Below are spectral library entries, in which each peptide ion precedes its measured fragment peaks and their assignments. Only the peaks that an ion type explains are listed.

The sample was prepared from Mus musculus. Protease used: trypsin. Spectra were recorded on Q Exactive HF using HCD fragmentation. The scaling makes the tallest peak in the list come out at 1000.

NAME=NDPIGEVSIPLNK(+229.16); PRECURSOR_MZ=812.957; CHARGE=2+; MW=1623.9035
mass=230.1705;height=1000 whole tag
mass=700.4564;height=865 y4
mass=327.1300;height=322 b3
mass=376.2754;height=292 y1
mass=490.3190;height=256 y2
mass=397.2083;height=235 internal PIGE
mass=268.1656;height=149 internal PIG
mass=230.0772;height=145 b2
mass=310.1035;height=101 b3-NH3
mass=300.1558;height=44 internal IGE
mass=603.4035;height=42 y3
mass=202.0824;height=34 a2
mass=496.2773;height=31 internal PIGEV
mass=286.1397;height=31 internal GEV
mass=900.5704;height=29 y6
mass=309.1190;height=26 b3-H2O
How sure: very strong

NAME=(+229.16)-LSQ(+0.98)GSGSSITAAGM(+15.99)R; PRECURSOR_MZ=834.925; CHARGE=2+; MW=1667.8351
mass=230.1704;height=1000 whole tag
mass=175.1190;height=247 y1
mass=343.2537;height=214 b1
mass=315.2587;height=157 a1
mass=430.2861;height=132 b2
mass=158.0925;height=100 y1-NH3
mass=1047.5223;height=88 y12-CH4SO M+1
mass=935.4694;height=88 b8 M+1
mass=1046.5198;height=78 y12-CH4SO
mass=934.4659;height=76 b8
mass=847.4354;height=73 b7
mass=559.3294;height=69 b3
mass=531.3336;height=38 a3
mass=402.2917;height=38 a2
mass=703.3818;height=34 b5
mass=1262.5947;height=34 y14-CH4SO
mass=558.2993;height=31 y6-CH4SO
mass=802.9233;height=27 parent-CH4SO++
mass=457.2513;height=25 y5-CH4SO
mass=258.1569;height=23 y2-CH4SO
mass=386.2158;height=21 y4-CH4SO
mass=916.4545;height=21 b8-H2O
How sure: very strong